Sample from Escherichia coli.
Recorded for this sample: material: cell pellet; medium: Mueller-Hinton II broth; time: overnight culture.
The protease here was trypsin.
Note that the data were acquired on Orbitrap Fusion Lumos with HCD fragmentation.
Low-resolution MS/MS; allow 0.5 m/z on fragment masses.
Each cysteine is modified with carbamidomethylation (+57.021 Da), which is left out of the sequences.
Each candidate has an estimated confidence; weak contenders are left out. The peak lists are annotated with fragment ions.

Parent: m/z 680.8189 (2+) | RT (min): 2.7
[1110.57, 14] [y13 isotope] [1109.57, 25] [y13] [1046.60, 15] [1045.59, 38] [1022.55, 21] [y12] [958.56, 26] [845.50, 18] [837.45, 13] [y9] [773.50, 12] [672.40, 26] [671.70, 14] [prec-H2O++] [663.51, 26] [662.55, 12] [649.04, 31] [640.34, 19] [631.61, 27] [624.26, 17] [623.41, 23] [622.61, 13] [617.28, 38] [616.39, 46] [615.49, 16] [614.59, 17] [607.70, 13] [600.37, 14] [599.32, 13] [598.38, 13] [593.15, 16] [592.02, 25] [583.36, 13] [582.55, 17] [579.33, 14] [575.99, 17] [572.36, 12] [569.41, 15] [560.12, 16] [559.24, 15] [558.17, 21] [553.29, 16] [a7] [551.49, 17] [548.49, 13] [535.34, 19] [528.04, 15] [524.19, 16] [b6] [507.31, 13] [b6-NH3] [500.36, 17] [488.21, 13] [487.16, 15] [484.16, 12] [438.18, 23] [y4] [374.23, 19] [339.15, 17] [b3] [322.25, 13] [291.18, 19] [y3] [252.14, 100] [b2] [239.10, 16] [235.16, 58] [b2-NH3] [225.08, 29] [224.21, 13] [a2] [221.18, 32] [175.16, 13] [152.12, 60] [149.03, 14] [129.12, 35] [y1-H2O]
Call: NHSGGAGTGAIM(+15.99)GSK (99%)
Formula: C53H89N19O21S
Calculated monoisotopic mass: 1359.6201 Da
Error: +2.3 ppm
Share of listed intensity explained: 29%
Cleavages seen: 5 of 14
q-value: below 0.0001
Organism: Escherichia coli
Residues the ladder does not order: N1-H2, G4-A6, G7-I11, G13-K15